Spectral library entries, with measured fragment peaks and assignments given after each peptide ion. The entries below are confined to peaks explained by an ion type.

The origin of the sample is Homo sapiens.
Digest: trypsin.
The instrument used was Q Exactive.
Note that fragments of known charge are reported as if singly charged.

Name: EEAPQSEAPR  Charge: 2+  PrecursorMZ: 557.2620
-----
- 101.071; 5 Q immonium
- 102.055; 6 a1
- 112.087; 4 R-NH3 immonium
- 141.103; 3 internal AP-CO
- 158.093; 3 y1-NH3
- 169.097; 3 internal AP
- 175.119; 25 y1
- 198.124; 5 internal PQ-CO
- 201.088; 4 internal EA
- 226.119; 24 internal PQ
- 231.098; 11 a2
- 241.082; 16 b2-H2O
- 255.145; 5 y2-NH3
- 259.093; 14 b2
- 272.172; 11 y2
- 312.120; 4 b3-H2O
- 313.151; 2 internal PQS
- 330.129; 2 b3
- 343.209; 15 y3
- 383.695; 4 y7-H2O++
- 442.193; 2 internal PQSE
- 472.252; 5 y4
- 513.231; 2 internal PQSEA
- 559.284; 43 y5
- 669.331; 7 y6-H2O
- 670.319; 7 y6-NH3
- 687.342; 17 y6
- 767.369; 21 y7-NH3
- 784.396; 100 y7
- 855.428; 3 y8
-----
Est. probability: 0.99

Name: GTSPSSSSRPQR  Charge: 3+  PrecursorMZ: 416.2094
-----
- 112.087; 3 R-NH3 immonium
- 131.082; 13 a2
- 141.066; 14 b2-H2O
- 157.097; 14 internal SP-CO
- 159.077; 8 b2
- 167.082; 2 internal SP-H2O
- 175.072; 2 internal SS
- 175.119; 18 y1
- 185.093; 12 internal SP
- 228.098; 10 b3-H2O
- 322.185; 2 y5++
- 383.204; 2 y3-NH3
- 400.231; 9 y3
- 492.255; 5 y9-H2O++
- 626.335; 3 y5-NH3
- 713.368; 1 y6-NH3
- 730.396; 7 y6
- 800.403; 4 y7-NH3
- 817.427; 23 y7
- 886.446; 9 y8-H2O
- 887.430; 6 y8-NH3
- 904.460; 71 y8
- 984.488; 8 y9-NH3
- 1001.513; 100 y9
- 1070.533; 21 y10-H2O
- 1088.544; 41 y10
-----
Est. probability: 0.99

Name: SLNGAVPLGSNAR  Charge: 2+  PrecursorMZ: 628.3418
-----
- 158.093; 2 y1-NH3
- 171.113; 1 internal AV
- 172.072; 6 internal NG
- 173.129; 21 a2
- 175.120; 10 y1
- 183.150; 2 internal PL-CO
- 197.129; 1 internal VP
- 201.124; 8 b2
- 211.144; 1 internal PL
- 228.134; 2 internal LN
- 240.134; 2 internal LGS-H2O
- 243.109; 14 internal NGA
- 258.145; 1 internal LGS
- 297.155; 2 b3-H2O
- 315.166; 1 b3
- 330.139; 2 internal GSNA
- 342.177; 2 internal NGAV
- 354.178; 5 b4-H2O
- 355.201; 3 internal PLGS
- 372.188; 2 b4
- 425.215; 6 b5-H2O
- 426.194; 3 b5-NH3
- 443.225; 2 b5
- 504.252; 5 y5
- 525.266; 2 b6-NH3
- 617.337; 2 y6
- 696.380; 3 y7-H2O
- 697.366; 5 y7-NH3
- 714.389; 100 y7
- 813.458; 15 y8
- 884.495; 3 y9
- 941.516; 8 y10
- 1055.556; 5 y11
-----
Est. probability: 0.99